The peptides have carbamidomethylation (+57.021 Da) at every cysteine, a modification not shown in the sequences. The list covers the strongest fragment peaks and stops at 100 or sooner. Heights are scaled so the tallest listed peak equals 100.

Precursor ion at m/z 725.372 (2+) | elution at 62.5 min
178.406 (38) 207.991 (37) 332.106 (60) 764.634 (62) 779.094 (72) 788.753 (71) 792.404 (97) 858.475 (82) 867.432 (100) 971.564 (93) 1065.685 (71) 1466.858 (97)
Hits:
1. TDDFISLQQLNR (confidence 90%)
Modifications: none; Elemental formula: C62H100N18O22; Calculated monoisotopic mass: 1448.7260 Da; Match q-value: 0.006; Precursor neutral mass: 1448.729 Da
Marked peaks:
| m/z | ion |
|---|---|
| 858.475 | y(7)+ |
| 971.564 | y(8)+ |
| 332.106 | b(3)+ |

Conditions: This sample is of Paramecium tetraurelia origin. Proteolysis was carried out with trypsin. Measured on timsTOF Pro 2.